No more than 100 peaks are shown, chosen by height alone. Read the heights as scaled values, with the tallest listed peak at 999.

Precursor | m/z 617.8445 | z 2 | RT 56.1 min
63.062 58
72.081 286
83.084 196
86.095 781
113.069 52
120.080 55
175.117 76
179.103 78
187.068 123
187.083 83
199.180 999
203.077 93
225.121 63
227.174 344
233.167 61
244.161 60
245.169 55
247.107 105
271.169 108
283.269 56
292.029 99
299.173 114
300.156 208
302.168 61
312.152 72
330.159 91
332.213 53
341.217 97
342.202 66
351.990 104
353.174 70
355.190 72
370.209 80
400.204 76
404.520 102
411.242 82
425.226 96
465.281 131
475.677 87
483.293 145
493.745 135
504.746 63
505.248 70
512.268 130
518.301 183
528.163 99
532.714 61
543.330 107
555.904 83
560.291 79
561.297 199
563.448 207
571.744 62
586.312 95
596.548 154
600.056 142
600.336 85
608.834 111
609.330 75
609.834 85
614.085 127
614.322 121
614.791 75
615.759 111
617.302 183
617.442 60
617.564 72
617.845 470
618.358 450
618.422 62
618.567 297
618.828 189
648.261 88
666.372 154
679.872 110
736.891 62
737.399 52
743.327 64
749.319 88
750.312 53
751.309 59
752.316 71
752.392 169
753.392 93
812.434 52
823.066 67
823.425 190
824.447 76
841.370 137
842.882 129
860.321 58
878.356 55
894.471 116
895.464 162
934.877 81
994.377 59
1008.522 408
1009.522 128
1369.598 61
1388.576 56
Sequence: IINAASFTIER
Estimated probability: 99%
PTMs: none
Intensity explained: 38%
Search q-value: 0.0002
Protein match: DNA-directed RNA polymerase RBP11-like dimerisation domain-containing protein (L484_004214, W9RE93)
Residues: 27-37
Neutral mass: 1233.674 Da
Matched peaks: 86.095 -> immonium L/I; 120.080 -> immonium F; 175.117 -> y1; 199.180 -> a2; 227.174 -> b2; 299.173 -> int. INA; 341.217 -> b3; 370.209 -> int. INAA; 465.281 -> b5-H2O; 483.293 -> b5; 518.301 -> y4; 561.297 -> y10²⁺; 608.834 -> p-H2O²⁺; 617.845 -> p²⁺; 752.392 -> y6; 753.392 -> y6 isotope; 823.425 -> y7; 894.471 -> y8; 1008.522 -> y9; 1009.522 -> y9 isotope

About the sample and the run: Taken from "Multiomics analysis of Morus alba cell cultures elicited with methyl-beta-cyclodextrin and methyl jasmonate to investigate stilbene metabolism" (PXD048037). Source organism: Morus alba. The peptides come from proteins digested with trypsin. Fragmentation by CID; spectra measured on 6550 iFunnel Q-TOF LC/MS.